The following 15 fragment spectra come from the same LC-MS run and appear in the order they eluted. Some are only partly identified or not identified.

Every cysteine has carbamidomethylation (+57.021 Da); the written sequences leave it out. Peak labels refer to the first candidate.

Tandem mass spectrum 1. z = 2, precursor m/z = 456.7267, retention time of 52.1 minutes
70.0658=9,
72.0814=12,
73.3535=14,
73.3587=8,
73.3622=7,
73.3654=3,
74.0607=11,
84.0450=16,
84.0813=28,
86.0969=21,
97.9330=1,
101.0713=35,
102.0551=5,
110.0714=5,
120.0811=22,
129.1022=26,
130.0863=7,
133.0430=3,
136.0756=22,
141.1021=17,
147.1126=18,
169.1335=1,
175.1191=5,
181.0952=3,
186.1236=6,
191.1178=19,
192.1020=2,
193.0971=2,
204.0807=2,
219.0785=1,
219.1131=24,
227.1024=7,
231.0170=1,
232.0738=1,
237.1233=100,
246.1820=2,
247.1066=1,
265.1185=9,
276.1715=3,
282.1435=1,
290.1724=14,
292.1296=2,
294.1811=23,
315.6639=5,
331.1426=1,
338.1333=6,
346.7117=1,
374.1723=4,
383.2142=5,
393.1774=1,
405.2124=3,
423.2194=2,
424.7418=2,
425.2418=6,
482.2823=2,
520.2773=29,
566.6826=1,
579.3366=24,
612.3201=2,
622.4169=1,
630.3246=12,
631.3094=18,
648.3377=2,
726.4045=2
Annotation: no assignments
Match: no reliable match

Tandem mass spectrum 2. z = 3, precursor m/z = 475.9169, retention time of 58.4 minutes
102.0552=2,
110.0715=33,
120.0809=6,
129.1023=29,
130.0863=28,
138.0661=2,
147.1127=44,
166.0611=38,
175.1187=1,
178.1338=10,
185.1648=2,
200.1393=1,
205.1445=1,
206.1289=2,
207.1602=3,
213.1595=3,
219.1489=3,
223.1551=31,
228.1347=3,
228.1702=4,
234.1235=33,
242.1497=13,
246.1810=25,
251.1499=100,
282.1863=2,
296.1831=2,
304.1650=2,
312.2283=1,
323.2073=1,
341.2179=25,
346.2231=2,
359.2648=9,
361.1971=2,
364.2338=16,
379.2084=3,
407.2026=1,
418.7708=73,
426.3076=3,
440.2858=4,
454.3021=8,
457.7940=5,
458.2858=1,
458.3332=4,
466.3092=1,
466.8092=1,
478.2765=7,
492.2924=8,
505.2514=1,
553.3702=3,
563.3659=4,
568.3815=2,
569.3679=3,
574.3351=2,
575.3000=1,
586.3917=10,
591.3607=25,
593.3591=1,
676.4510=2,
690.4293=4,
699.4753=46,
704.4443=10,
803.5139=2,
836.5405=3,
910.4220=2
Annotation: 147.1127 = y1 +K | 910.4220 = y8 | 505.2514 = y9^2 +V | 129.1023 = y1-18 | 130.0863 = y1-17 | 102.0552 = imm. E | 120.0809 = imm. F
Match: IGVFVGEDKYGNK - weak

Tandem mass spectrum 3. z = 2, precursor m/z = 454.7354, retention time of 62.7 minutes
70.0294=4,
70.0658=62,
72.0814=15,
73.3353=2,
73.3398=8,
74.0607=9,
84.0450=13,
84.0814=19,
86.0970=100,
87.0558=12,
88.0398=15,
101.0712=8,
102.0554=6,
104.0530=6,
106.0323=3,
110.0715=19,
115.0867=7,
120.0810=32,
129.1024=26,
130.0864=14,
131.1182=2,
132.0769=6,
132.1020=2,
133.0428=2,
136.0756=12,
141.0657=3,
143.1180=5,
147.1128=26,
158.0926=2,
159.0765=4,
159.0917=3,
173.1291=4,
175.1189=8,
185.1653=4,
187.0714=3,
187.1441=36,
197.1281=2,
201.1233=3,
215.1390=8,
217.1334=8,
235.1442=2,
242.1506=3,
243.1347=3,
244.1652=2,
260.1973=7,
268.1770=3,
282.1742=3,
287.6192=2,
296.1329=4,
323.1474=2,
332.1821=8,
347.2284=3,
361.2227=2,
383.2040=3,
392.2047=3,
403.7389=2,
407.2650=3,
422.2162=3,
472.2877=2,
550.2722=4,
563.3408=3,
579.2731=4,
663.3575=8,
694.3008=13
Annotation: no assignments
Match: not identified

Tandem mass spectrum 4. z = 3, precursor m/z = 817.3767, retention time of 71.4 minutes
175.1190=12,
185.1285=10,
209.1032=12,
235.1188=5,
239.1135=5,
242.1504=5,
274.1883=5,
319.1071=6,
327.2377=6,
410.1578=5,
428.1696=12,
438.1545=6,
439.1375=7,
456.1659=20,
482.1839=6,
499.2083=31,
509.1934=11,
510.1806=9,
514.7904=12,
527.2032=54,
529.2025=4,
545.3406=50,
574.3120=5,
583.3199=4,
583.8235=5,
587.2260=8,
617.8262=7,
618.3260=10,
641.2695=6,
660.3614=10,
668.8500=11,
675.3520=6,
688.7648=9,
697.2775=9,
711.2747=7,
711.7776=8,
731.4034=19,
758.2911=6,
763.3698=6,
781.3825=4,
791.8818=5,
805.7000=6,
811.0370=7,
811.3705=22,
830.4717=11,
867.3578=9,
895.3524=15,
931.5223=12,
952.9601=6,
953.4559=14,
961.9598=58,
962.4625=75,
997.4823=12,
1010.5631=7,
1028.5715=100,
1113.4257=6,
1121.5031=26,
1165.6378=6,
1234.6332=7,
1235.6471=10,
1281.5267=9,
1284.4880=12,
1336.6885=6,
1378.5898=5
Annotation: 175.1190 = y1 +R | 545.3406 = y5 | 660.3614 = y6 +D | 731.4034 = y7 +A | 830.4717 = y8 +V | 931.5223 = y9 +T | 1028.5715 = y10 +P | 514.7904 = y10^2 | 1165.6378 = y11 +H | 583.3199 = y11^2 | 1336.6885 = y13 +GN | 668.8500 = y13^2 | 791.8818 = y15^2 +MD | 961.9598 = y18^2 +PGW | 997.4823 = y19^2 +A | 319.1071 = b3 +CGT | 456.1659 = b4 +H | 527.2032 = b5 +A | 867.3578 = b8 +PGW | 1113.4257 = b10 +MD | 1284.4880 = b12 +GN | 711.2747 = b13^2 +H | 1010.5631 = y10-18 | 574.3120 = y11-18^2 | 952.9601 = y18-18^2 | 953.4559 = y18-17^2 | 438.1545 = b4-18 | 509.1934 = b5-18 | 428.1696 = a4 | 499.2083 = a5 | 811.0370 = prec-18^3 | 811.3705 = prec-17^3 | 209.1032 = int. HA | 235.1188 = int. HP | 239.1135 = int. TH | 587.2260 = int. PGWMD | 583.8235 = y11^2+i | 711.7776 = b13^2+i | 962.4625 = y18^2+i
Match: CGTHAPGWMDGNHPTVADGIVTR via the M+1 peak - strong

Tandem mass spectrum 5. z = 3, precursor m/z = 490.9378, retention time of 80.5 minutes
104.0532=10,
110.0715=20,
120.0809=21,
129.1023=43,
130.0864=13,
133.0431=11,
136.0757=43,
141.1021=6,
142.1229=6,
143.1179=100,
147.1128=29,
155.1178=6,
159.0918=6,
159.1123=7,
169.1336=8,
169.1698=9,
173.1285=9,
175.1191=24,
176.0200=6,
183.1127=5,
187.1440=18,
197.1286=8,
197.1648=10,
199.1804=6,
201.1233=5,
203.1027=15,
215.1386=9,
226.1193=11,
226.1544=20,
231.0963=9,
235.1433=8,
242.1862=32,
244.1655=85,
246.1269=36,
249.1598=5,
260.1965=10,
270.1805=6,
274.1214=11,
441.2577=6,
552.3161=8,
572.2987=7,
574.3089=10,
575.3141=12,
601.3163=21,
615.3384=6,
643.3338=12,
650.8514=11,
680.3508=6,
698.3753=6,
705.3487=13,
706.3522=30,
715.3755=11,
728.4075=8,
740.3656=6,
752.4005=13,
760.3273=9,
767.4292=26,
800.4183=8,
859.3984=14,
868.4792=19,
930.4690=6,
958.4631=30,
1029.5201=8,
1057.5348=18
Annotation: 175.1191 = y1 +R | 552.3161 = y4 +TIY | 715.3755 = y5 +Y | 441.2577 = b4 | 572.2987 = b5 +M | 643.3338 = b6 +A | 615.3384 = a6 | 104.0532 = imm. M | 136.0757 = imm. Y
Match: RNAVMAIYTIYR - moderate

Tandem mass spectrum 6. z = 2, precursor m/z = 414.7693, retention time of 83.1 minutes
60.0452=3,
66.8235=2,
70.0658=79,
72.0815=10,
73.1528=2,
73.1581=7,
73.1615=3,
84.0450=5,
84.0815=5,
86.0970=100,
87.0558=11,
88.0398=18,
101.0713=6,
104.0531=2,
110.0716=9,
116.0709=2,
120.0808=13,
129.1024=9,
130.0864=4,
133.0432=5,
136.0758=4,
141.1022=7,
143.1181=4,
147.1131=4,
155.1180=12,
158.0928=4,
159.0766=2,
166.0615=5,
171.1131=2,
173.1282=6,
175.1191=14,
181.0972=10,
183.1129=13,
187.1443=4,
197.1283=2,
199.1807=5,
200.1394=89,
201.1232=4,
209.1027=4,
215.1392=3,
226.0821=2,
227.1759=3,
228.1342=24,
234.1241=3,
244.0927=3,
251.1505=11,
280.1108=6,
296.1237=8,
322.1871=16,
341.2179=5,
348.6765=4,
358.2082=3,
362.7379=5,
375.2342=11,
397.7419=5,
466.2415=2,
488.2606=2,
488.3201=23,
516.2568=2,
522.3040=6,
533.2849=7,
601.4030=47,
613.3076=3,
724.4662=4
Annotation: 175.1191 = y1 +R | 375.2342 = y3 +SL | 488.3201 = y4 +L | 601.4030 = y5 +L | 228.1342 = b2 +NI | 341.2179 = b3 +L | 158.0928 = y1-17 | 358.2082 = y3-17 | 87.0558 = a1 | 200.1394 = a2 | 173.1282 = int. LS-28 | 183.1129 = int. LS-18 | 199.1807 = int. IL-28 | 201.1232 = int. LS | 227.1759 = int. IL | 60.0452 = imm. S | 86.0970 = imm. L/I
Match: NILLSLR - very weak; or NILIVTR - very weak
The fragments do not clearly separate these candidates.

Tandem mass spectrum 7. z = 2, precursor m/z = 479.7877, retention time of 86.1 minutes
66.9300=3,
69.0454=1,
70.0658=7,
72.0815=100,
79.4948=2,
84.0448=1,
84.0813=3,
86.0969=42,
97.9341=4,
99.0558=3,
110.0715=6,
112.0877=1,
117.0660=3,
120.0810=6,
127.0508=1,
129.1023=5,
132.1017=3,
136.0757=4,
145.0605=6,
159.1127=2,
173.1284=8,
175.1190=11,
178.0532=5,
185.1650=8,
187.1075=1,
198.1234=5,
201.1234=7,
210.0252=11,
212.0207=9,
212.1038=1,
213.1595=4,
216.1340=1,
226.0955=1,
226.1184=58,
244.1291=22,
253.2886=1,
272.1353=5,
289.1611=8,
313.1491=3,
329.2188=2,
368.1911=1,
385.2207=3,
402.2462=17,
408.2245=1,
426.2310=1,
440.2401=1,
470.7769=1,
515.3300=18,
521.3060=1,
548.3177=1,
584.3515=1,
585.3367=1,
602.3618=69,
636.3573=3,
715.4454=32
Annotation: no assignments
Match: no reliable match

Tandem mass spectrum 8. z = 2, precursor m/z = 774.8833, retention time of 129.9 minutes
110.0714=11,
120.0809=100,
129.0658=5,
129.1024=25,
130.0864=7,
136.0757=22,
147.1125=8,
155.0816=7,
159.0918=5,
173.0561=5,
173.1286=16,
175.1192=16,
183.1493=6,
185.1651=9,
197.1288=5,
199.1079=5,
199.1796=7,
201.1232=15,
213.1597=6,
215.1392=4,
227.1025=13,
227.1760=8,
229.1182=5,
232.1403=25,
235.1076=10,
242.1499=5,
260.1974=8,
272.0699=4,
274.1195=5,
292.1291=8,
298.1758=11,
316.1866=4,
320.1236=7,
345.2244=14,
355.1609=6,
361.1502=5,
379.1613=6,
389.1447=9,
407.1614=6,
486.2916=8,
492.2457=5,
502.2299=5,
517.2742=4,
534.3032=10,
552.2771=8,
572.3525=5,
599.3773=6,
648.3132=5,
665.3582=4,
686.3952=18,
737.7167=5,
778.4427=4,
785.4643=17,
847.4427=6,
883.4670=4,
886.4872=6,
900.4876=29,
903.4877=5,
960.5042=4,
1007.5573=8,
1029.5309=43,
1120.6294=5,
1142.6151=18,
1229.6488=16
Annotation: no assignments
Match: unassigned

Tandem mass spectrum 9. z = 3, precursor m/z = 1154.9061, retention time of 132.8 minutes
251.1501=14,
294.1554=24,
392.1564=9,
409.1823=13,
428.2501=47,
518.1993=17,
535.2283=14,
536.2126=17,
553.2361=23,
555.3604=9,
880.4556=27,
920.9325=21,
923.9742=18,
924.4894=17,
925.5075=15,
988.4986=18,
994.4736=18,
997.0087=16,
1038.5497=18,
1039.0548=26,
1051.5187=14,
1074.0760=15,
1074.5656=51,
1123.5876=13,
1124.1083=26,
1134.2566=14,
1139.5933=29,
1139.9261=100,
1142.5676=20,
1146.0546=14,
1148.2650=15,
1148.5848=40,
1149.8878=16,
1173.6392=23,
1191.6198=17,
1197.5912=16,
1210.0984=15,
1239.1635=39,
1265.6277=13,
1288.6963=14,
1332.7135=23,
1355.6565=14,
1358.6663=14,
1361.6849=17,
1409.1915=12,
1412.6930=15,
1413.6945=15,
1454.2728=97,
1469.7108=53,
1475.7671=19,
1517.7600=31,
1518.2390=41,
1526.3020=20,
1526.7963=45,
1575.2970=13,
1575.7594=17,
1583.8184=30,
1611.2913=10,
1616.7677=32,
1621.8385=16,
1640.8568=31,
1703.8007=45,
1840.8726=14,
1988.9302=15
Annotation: no assignments
Match: no confident match

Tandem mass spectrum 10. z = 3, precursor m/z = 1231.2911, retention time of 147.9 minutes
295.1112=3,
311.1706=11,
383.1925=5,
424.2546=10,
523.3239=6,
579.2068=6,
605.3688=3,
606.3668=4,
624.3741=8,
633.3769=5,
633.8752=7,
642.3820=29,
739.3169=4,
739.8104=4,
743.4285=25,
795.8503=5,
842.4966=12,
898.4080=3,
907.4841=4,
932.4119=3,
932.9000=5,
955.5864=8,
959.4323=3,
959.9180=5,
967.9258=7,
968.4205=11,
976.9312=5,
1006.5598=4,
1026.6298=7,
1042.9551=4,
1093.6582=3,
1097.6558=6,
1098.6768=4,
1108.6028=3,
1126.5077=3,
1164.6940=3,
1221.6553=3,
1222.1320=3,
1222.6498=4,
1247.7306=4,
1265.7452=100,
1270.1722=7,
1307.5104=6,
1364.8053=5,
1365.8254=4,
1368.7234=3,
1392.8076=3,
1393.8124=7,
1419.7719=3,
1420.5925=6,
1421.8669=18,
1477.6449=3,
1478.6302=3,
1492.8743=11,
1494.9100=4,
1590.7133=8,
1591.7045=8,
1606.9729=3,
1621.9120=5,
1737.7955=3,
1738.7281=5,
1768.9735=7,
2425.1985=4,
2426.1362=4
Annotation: no assignments
Match: no reliable match

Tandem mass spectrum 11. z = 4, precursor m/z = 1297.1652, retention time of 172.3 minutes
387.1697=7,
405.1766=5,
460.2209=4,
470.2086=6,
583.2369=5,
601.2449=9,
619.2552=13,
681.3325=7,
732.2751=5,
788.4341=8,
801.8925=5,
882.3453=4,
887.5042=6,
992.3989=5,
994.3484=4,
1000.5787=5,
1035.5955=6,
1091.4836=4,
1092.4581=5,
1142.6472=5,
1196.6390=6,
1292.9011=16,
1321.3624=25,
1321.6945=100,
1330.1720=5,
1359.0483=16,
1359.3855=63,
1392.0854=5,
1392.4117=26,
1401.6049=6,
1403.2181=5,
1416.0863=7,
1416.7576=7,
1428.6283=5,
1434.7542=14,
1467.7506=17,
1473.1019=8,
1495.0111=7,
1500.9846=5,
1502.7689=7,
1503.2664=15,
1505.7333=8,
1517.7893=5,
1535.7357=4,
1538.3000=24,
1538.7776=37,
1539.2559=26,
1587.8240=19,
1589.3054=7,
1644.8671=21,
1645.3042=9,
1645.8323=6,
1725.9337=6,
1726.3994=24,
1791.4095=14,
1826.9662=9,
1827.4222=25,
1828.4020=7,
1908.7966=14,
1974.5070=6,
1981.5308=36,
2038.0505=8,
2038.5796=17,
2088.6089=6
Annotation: no assignments
Match: none found

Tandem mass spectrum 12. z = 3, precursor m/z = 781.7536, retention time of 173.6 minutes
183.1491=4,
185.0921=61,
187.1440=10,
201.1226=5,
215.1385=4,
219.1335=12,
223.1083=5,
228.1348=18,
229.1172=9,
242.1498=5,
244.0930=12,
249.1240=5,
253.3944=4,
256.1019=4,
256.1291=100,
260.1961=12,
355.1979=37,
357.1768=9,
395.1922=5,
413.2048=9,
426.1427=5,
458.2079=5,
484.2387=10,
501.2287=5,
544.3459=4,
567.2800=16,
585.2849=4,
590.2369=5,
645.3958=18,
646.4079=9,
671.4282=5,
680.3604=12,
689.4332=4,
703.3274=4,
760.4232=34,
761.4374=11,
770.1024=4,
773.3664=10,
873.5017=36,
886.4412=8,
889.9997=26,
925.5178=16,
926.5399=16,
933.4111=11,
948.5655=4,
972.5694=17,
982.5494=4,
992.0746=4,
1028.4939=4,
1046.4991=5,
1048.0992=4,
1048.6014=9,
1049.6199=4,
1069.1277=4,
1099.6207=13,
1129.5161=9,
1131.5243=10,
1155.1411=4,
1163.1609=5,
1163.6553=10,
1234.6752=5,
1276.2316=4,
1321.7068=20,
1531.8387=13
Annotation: no assignments
Match: no confident match

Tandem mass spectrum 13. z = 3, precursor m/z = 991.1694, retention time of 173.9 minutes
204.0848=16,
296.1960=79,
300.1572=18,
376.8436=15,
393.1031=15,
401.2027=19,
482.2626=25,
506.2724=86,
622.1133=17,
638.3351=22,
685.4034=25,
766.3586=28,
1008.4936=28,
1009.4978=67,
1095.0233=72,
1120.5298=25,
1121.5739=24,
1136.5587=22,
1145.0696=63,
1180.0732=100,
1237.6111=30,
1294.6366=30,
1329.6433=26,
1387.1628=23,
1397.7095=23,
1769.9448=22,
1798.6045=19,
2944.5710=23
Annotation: 506.2724 = y4 | 766.3586 = y6 +ME | 1121.5739 = y9 +KQV | 1397.7095 = y11 +LY | 1095.0233 = y17^2 | 1180.0732 = y19^2 +AV | 1329.6433 = y22^2 +ADI | 296.1960 = b3-18 | 482.2626 = b5-18 | 300.1572 = int. LAD | 401.2027 = int. TLAD
Match: VTLADIAVCCVLQMLYKQVMEPSFR - strong

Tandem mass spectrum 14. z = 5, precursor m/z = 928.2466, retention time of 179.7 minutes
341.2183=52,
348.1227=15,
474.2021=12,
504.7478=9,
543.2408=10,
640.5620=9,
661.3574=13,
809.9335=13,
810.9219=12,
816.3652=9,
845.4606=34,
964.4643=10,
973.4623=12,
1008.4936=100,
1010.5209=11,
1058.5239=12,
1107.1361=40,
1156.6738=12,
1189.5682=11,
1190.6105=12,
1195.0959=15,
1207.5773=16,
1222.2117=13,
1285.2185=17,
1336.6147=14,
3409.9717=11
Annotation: no assignments
Match: unknown

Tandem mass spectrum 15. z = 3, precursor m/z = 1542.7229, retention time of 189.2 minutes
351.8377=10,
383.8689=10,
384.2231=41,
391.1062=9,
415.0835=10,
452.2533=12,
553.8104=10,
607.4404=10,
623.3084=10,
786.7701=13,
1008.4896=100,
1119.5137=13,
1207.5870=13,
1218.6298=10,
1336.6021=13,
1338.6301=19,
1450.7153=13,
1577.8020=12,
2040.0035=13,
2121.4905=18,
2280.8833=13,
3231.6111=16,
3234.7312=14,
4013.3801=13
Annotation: no assignments
Match: unassigned

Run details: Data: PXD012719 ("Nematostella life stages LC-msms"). Sample source (organism): Nematostella vectensis. Eggs dejellied with cysteine; lysis in 8 M urea/ammonium bicarbonate, DTT/iodoacetamide, trypsin digestion, C18 StageTip desalting; nanoUHPLC 180-min gradient on 50 cm PepMap C18, Q Exactive Plus, data-dependent top-15 HCD. Protein cleavage by trypsin. Fragmentation by HCD.